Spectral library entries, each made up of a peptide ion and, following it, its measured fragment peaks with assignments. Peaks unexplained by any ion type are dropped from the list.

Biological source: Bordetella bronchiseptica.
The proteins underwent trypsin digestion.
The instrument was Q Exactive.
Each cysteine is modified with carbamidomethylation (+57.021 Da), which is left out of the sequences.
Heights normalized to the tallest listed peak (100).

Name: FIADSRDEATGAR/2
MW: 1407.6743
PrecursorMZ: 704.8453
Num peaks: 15
102.056 12 immonium E
112.088 16 immonium R-NH3
120.081 100 immonium F
158.092 24 y(1)-NH3
175.119 98 y(1)
233.165 92 a(2)
246.156 13 y(2)
261.159 31 b(2)
475.262 24 y(5)
481.735 45 y(9)^2
604.303 33 y(6)
696.332 10 precursor-NH3^2
719.334 20 y(7)
945.448 11 y(9)-NH3
1131.507 46 y(11)-NH3
Probability: 99%